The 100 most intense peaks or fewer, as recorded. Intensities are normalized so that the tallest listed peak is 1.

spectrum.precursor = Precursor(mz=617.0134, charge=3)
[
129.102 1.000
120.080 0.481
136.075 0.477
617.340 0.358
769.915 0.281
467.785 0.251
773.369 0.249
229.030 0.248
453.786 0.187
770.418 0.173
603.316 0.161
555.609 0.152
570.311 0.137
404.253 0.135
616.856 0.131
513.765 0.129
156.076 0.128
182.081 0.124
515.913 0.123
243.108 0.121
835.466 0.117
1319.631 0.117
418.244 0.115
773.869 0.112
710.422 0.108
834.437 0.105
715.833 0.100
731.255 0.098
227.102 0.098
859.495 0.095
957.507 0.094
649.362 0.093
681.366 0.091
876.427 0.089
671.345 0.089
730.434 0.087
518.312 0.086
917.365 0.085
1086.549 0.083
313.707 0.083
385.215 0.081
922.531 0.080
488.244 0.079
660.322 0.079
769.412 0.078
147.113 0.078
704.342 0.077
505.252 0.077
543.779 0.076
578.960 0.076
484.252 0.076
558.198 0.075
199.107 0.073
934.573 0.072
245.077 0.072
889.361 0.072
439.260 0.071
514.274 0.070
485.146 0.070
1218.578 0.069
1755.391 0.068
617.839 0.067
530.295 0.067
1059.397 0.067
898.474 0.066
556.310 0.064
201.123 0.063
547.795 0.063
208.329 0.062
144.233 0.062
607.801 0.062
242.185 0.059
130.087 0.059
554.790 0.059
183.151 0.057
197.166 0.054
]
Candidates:
* KRQQLDEQILLLQHS, 90%
Mods: none | Calculated mass: 1848.0217 Da | Matched intensity: 8% | Cleavages seen: 6 of 14 | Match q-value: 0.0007 | Species: Homo sapiens
Explained peaks: 243.11 y2 | 484.25 y4 | 710.42 y6 | 385.22 b6²⁺ | 898.47 b7 | 513.77 b8²⁺ | 570.31 b9²⁺ | 505.25 b8-NH3²⁺

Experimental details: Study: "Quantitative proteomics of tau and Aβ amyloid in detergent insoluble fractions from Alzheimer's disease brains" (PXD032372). Sample: Homo sapiens. Peptides were generated by digestion with Lys-N. Precursors were fragmented using HCD; instrument: Orbitrap Eclipse.